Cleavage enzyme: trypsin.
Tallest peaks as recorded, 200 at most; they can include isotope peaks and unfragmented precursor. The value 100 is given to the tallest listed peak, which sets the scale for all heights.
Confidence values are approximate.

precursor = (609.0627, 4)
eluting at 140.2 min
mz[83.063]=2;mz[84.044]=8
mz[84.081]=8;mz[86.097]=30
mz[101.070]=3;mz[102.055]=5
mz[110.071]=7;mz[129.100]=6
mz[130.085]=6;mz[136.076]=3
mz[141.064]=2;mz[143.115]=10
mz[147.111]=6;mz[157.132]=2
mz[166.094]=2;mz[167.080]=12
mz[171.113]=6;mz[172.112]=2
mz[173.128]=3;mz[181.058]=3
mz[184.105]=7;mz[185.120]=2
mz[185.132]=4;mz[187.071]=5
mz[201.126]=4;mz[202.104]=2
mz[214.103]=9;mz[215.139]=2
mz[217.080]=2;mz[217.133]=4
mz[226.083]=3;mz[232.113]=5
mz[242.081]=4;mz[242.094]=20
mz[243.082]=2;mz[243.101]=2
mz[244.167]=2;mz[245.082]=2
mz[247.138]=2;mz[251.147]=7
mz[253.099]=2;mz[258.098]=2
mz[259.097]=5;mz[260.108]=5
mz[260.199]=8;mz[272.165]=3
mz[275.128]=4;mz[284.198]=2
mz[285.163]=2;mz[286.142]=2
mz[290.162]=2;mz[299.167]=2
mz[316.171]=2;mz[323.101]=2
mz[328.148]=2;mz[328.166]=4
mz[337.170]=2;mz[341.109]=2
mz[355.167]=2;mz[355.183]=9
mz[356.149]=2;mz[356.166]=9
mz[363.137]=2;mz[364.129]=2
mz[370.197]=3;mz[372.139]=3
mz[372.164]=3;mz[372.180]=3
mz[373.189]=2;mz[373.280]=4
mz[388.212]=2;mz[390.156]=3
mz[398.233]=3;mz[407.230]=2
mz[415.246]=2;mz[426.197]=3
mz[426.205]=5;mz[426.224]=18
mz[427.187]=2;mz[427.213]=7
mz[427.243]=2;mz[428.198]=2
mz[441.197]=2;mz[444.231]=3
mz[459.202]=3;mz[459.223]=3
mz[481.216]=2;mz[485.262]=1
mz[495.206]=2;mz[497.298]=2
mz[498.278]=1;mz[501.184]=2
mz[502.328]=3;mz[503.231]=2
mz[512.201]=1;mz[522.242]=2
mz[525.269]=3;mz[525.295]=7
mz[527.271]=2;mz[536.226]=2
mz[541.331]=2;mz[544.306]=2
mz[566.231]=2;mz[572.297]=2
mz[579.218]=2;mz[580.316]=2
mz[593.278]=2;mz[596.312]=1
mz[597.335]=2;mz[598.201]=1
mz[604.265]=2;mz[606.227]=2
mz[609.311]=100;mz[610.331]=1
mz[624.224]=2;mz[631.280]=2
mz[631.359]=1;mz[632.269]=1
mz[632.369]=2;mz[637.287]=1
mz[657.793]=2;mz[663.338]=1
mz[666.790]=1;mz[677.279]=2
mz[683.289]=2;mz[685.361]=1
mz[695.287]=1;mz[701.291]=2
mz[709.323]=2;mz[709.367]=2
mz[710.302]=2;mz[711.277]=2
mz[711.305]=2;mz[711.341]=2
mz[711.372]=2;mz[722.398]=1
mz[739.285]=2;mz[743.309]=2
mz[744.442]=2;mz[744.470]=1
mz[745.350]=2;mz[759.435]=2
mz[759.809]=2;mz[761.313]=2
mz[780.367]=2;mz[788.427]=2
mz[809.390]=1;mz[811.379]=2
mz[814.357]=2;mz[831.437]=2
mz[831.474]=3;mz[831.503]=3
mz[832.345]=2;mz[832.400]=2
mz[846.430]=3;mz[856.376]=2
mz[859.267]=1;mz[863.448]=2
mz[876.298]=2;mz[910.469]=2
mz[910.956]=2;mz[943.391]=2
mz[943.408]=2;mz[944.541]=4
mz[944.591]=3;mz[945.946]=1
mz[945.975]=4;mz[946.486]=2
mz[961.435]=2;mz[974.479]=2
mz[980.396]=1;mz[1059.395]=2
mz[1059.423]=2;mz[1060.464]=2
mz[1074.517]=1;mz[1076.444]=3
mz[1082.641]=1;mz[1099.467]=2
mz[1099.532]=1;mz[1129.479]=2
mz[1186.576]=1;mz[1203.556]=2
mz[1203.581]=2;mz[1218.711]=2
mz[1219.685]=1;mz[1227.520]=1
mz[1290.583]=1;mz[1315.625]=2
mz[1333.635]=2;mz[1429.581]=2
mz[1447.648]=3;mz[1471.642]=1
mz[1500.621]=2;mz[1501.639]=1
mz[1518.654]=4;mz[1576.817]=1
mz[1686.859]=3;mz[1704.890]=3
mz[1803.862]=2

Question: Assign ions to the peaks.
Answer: 147.111 y1 +K, 260.199 y2 +L, 373.280 y3 +I, 502.328 y4 +E, 631.359 y5 +E, 744.470 y6 +L, 831.474 y7 +S, 944.591 y8 +L, 541.331 y9^2 +H, 1218.711 y10 +H, 788.427 y13^2 +NQD, 1704.890 y14 +E, 910.469 y15^2 +D, 945.975 y16^2 +A, 260.108 b2 +QM, 373.189 b3 +I, 444.231 b4 +A, 745.350 b13^2, 129.100 y1-18, 130.085 y1-17, 407.230 y7-18^2, 722.398 y12-18^2, 1686.859 y14-18, 242.094 b2-18, 243.082 b2-17, 355.183 b3-18, 356.166 b3-17, 426.224 b4-18, 427.213 b4-17, 525.295 b5-18, 596.312 b6-18, 597.335 b6-17, 711.341 b7-18, 1471.642 b13-18, 101.070 a1, 232.113 a2, 157.132 IA-28 internal, 171.113 AV internal, 173.128 LS-28 internal, 185.132 IA internal, 187.071 AD internal, 201.126 LS internal, 217.080 DE-28 internal, 245.082 DE internal, 253.099 DH internal, 259.097 EE internal, 275.128 HH internal, 284.198 IAV internal, 286.142 VAD internal, 316.171 MIA internal, 372.180 LEE internal, 388.212 HHL internal, 390.156 DHH internal, 415.246 MIAV internal, 485.262 LEEI internal, 495.206 NQDH internal, 84.044 imm E-18, 84.081 imm K-17, 86.097 imm L/I, 102.055 imm E, 110.071 imm H, 243.101 b2-18+i, 910.956 y15^2+i, 946.486 y16^2+i

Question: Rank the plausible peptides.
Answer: QMIAVADENQDHHLSLEEILK [99%]

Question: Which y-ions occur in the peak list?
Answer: y1, y2, y3, y4, y5, y6, y7, y8, y9, y10, y13, y14, y15 and y16.

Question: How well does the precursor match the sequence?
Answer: Computed m/z 609.0574, giving +8.7 ppm error.